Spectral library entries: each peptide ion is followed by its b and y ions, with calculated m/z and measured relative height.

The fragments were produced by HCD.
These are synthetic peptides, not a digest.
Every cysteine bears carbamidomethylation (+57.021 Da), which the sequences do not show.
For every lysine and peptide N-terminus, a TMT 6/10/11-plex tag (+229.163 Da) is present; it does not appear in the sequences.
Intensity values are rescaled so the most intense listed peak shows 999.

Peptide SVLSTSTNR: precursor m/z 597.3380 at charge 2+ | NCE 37
175.119	999	y1
289.162	120	y2
317.202	769	b1
390.210	100	y3
416.271	849	b2
477.242	150	y4
529.355	869	b3
578.289	180	y5
616.387	709	b4
665.321	519	y6
717.434	470	b5
778.405	619	y7
804.466	410	b6
877.474	509	y8
905.514	180	b7
1019.557	410	b8

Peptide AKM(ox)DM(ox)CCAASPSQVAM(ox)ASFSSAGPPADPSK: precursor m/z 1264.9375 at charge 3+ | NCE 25
460.767	111	b4++
470.769	333	y7++
560.361	999	y3
808.869	111	b10++
940.530	666	y7
997.552	777	y8
1014.475	333	b14++
1049.993	111	b15++
1068.589	222	y9
1089.041	222	y20++
1123.511	222	b16++
1132.557	111	y21++
1155.621	222	y10
1159.030	222	b17++
1202.546	111	b18++
1242.653	222	y11
1276.080	111	b19++
1319.596	222	b20++
1363.625	111	y25++
1398.630	333	b22++
1427.141	333	b23++
1617.226	222	b27++

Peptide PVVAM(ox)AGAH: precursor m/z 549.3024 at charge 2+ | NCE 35
156.077	999	y1
227.114	130	y2
284.135	70	y3
355.172	60	y4
426.291	90	b2
525.360	180	b3
573.245	10	y6
596.397	210	b4
743.432	70	b5
814.469	40	b6
871.491	110	b7
942.528	160	b8

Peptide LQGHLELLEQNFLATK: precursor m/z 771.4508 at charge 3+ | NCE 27
333.200	70	b4++
343.254	20	b1
376.276	300	y1
389.742	80	b5++
454.264	559	b6++
471.313	10	b2
477.323	609	y2
510.806	939	b7++
525.811	40	y7++
528.334	10	b3
548.361	999	y3
567.348	370	b8++
590.332	10	y8++
631.869	549	b9++
661.445	739	y4
665.393	70	b4
695.898	480	b10++
752.920	759	b11++
778.477	60	b5
808.513	290	y5
826.454	729	b12++
882.996	190	b13++
907.520	70	b6
918.514	110	b14++
922.556	200	y6
969.038	20	b15++
1020.604	60	b7
1050.615	90	y7
1133.688	70	b8
1179.657	80	y8
1262.731	60	b9
1292.741	20	y9
1390.789	10	b10
1405.825	10	y10

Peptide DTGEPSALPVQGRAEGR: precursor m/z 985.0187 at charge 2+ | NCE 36
175.119	90	y1
232.140	190	y2
345.197	190	b1
361.183	20	y3
432.220	70	y4
446.245	70	b2
485.265	30	y9++
503.266	80	b3
632.309	529	b4
645.343	30	y6
669.368	360	y13++
729.362	20	b5
733.889	20	y14++
762.400	20	y15++
769.412	20	b13++
773.401	20	y7
804.931	20	b14++
812.924	999	y16++
816.394	70	b6
869.452	90	b15++
887.431	160	b7
897.963	100	b16++
969.522	110	y9
1000.515	220	b8
1082.607	30	y10
1153.644	20	y11
1196.636	20	b10
1324.695	20	b11
1337.728	180	y13
1608.854	20	b14
1624.840	20	y16
1737.897	30	b15
1794.918	30	b16

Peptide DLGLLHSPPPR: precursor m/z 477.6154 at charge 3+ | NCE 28
175.119	21	y1
233.642	83	y4++
272.172	21	y2
277.158	10	y5++
345.197	31	b1
345.688	323	y6++
369.224	83	y3
402.230	31	y7++
439.768	583	b6++
458.281	10	b2
466.277	999	y4
483.285	656	b7++
515.303	104	b3
531.811	31	b8++
543.825	21	y10++
553.309	666	y5
628.387	385	b4
690.368	125	y6
741.471	603	b5

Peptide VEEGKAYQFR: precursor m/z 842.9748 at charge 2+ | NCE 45
175.119	999	y1
322.187	170	y2
329.239	569	b1
450.246	120	y3
458.281	569	b2
501.305	50	b5++
536.824	60	b6++
587.324	270	b3
613.309	160	y4
644.345	210	b4
684.346	150	y5
1001.603	130	b5
1098.626	260	y7
1227.668	120	y8
1356.711	120	y9
1510.831	100	b9

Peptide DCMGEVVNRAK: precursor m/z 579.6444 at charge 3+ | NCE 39
302.211	30	y3++
345.197	420	b1
376.276	430	y1
408.766	40	y5++
447.313	400	y2
458.301	150	y6++
505.228	450	b2
551.333	80	y8++
636.268	230	b3
645.810	40	b9++
693.290	519	b4
696.868	170	y10++
717.457	30	y4
816.525	40	y5
822.332	999	b5
921.401	260	b6
1020.469	60	b7
1101.658	110	y8
1134.512	40	b8